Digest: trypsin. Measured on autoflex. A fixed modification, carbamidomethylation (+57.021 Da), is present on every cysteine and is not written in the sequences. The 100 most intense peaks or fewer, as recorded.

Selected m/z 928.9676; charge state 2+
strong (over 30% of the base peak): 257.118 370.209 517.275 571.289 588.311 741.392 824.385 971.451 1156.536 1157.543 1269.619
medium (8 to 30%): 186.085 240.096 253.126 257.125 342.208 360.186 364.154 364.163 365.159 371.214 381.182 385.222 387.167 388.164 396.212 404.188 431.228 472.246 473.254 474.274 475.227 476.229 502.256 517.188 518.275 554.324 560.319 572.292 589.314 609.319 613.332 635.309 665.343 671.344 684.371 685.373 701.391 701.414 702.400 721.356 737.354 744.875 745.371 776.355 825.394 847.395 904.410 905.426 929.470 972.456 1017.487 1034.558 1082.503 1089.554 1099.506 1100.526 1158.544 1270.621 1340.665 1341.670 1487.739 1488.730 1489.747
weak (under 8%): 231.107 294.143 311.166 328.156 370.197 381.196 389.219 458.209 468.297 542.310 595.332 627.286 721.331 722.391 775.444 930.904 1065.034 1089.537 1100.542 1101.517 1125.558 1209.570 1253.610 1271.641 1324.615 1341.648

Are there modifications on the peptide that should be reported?
None.

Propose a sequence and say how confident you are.
NAALFALGQFSENLQPH (prob. 99%)

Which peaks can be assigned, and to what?
1156.536 = y10, 588.311 = b6, 1269.619 = y11, 824.385 = y7, 1157.543 = y10 13C, 517.275 = b5, 971.451 = y8, 370.209 = b4, 571.289 = b6-NH3, 741.392 = b8-NH3, 1340.665 = y12, 560.319 = a6, 253.126 = y2, 825.394 = y7 13C, 589.314 = b6 13C, 1270.621 = y11 13C, 737.354 = y6, 1082.503 = y9-NH3, 371.214 = b4 13C, 1341.670 = y12 13C, 1487.739 = y13, 1488.730 = y13 13C, 684.371 = b7-NH3, 972.456 = y8 13C, 240.096 = b3-NH3, 518.275 = b5 13C, 186.085 = b2, 572.292 = b6-NH3 13C, 364.163 = y3-NH3, 635.309 = y11^2+, 1158.544 = y10 13C2, 701.391 = b7, 1099.506 = y9, 257.125 = b3, 381.182 = y3, 389.219 = int FALG

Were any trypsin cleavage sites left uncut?
None present.

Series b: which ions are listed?
b2, b3, b4, b5, b6 and b7.